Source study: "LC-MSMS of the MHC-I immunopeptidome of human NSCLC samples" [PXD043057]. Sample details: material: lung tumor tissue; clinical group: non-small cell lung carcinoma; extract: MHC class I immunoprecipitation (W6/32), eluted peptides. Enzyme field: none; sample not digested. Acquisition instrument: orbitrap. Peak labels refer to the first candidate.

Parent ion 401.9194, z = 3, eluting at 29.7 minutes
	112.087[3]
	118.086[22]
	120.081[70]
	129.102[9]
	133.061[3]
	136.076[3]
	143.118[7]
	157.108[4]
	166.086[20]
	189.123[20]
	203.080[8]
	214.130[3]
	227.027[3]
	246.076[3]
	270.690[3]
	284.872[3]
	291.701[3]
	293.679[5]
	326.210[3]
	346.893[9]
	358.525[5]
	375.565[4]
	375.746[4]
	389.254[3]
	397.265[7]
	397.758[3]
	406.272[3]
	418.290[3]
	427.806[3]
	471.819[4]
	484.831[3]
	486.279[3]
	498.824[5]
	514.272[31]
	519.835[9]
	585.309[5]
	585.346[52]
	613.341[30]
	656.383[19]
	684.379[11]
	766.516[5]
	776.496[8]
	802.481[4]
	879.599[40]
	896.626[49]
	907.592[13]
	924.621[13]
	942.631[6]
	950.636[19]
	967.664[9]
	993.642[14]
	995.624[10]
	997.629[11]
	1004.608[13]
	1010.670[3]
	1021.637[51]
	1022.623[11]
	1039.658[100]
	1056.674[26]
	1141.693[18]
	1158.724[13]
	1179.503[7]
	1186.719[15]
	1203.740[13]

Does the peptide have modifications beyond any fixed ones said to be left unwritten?
No, none to report.

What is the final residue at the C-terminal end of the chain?
F, phenylalanine.

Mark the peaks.
y1 +F (166.086) | b2 2+ +RR (157.108) | b4 2+ +LR (291.701) | b6 2+ +KT (406.272) | b7 +L (924.621) | b8 2+ +N (519.835) | b6-H2O 2+ (397.265) | b6-NH3 2+ (397.758) | b7-NH3 (907.592) | b8-NH3 (1021.637) | a7 (896.626) | precursor (1203.740) | imm R-NH3 (112.087) | imm F (120.081)

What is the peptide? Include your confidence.
RRLRKTLNF (confidence 99%)

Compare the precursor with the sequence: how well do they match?
The mass error is +0.3 ppm, as the calculated m/z is 401.9193.